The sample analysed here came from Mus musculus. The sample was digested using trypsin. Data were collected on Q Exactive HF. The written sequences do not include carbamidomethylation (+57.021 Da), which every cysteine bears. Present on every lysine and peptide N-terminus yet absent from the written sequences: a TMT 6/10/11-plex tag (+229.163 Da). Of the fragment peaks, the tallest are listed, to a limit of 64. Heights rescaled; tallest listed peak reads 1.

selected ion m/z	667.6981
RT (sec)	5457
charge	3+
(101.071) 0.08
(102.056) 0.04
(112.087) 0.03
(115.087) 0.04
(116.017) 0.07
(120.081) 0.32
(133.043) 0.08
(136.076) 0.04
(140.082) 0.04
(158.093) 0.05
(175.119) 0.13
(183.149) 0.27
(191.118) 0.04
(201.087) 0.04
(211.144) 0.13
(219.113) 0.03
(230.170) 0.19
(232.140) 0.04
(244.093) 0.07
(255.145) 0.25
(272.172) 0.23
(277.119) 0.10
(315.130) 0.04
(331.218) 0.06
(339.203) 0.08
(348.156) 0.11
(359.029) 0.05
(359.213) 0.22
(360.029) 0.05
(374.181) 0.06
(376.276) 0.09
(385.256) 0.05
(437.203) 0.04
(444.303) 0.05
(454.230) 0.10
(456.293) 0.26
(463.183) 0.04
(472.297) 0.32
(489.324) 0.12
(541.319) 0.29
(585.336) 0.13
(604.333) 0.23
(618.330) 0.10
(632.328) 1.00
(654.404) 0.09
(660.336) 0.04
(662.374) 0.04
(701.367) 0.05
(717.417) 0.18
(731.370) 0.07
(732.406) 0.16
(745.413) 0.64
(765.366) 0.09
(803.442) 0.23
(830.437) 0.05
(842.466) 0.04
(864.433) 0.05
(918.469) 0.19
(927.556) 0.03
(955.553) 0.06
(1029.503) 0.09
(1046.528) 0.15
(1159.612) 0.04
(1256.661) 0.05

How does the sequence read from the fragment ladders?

Precursor record: m/z 667.6981 | charge 3+ | neutral mass 2000.072 Da.

y series from the C-terminal end, starting value H2O + H+ (19.018):
y1 175.119: +156.101 = R
y2 272.172: +97.053 = P
y3 385.256: +113.084 = L/I
y4 456.293: +71.037 = A
y5 585.336: +129.043 = E
y6 732.406: +147.070 = F
y7 803.442: +71.036 = A
y8 918.469: +115.027 = D
y9 1046.528: +128.059 = Q
y10 1159.612: +113.084 = L/I
y11 1256.661: +97.049 = P
The gap from the last y ion to the whole peptide (MH+) is 744.42, which corresponds to a stretch that the mass alone does not identify

Reading from the N-terminal end, the b series starts at a proton (1.007):
b1 359.213: +358.206 = E with the terminal +229.16
b2 472.297: +113.084 = L/I
b3 632.328: +160.031 = C(+57.02)
b4 745.413: +113.085 = L/I
b5 842.466: +97.053 = P
b6 955.553: +113.087 = L/I

The peptide in the match is ELCLPLQDAFEALPR, at 2000.060 Da by calculation. The masses do not tell L from I, so that choice is not read from the ladders.

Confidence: near certain, 99%
Peak identities: {"101.071": "Q immonium", "102.056": "E immonium", "112.087": "R-17 immonium", "120.081": "F immonium", "133.043": "C(cam) immonium", "158.093": "y(1)-17", "175.119": "y(1)", "183.149": "int(LP-28)", "191.118": "int(AF-28)", "201.087": "int(EA)", "211.144": "int(LP)", "219.113": "int(AF)", "230.170": "tag ion", "244.093": "int(QD)", "255.145": "y(2)-17", "272.172": "y(2)", "277.119": "int(FE)", "315.130": "int(QDA)", "331.218": "a(1)", "339.203": "int(PLQ)", "348.156": "int(AFE)", "359.213": "b(1)", "385.256": "y(3)", "444.303": "a(2)", "454.230": "int(PLQD)", "456.293": "y(4)", "463.183": "int(DAFE)", "472.297": "b(2)", "585.336": "y(5)", "604.333": "a(3)", "632.328": "b(3)", "717.417": "a(4)", "732.406": "y(6)", "745.413": "b(4)", "803.442": "y(7)", "842.466": "b(5)", "918.469": "y(8)", "927.556": "a(6)", "955.553": "b(6)", "1029.503": "y(9)-17", "1046.528": "y(9)", "1159.612": "y(10)", "1256.661": "y(11)"}
Likely co-fragmented peptide: TASEM(+15.99)VLADDNFSTIVAAVEEGR, 4+, precursor 668.34. Ions: y(2) 232.140, b(4) 618.330, y(6) 660.336, y(7) 731.370, b(5) 765.366, y(8) 830.437, b(6) 864.433